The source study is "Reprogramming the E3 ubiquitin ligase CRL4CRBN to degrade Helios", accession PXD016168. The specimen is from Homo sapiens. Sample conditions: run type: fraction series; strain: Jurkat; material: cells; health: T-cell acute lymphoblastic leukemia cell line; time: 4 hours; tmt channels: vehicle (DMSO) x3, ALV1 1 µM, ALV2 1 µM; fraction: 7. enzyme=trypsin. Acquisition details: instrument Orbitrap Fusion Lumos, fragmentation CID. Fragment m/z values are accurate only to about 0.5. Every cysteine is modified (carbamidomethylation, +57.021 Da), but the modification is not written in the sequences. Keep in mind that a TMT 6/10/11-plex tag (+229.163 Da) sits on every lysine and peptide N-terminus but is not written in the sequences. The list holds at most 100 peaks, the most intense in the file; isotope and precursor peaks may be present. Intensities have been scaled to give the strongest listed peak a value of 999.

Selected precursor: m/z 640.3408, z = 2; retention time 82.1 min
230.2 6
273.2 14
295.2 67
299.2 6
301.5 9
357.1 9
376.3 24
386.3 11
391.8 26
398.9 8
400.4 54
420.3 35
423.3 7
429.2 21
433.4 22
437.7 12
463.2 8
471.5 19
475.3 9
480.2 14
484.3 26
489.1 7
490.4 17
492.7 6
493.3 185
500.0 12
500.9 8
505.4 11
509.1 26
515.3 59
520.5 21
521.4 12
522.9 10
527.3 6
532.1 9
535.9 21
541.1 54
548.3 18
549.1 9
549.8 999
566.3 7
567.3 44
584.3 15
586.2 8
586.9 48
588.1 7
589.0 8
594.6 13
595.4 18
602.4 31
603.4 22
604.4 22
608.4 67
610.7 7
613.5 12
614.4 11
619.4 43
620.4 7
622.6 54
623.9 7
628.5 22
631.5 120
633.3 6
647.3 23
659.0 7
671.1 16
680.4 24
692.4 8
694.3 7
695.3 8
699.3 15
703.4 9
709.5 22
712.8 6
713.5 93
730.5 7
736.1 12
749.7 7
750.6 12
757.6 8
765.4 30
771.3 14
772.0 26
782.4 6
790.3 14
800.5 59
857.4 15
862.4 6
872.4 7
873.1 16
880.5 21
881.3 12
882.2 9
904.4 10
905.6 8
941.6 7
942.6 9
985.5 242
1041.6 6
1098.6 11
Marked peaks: 295.2 y2 | 567.3 y5 | 765.4 y7 | 880.5 y8 | 400.4 b2 | 515.3 b3 | 713.5 b5 | 800.5 b6 | 985.5 b8 | 631.5 prec-H2O++ | 881.3 y8 13C
Peptide call: AVDPTSGQLY [very high, 99%]
Mods: only the fixed ones | Bonds covered: 5 of 9 | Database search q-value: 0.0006 | Protein match: Nuclear pore membrane glycoprotein 210 (NUP210, Q8TEM1) | Organism: Homo sapiens | Termini: one end was not made by the enzyme | Stretches of unproven order: A1-V2, P4-T5, G7-Q8, L9-Y10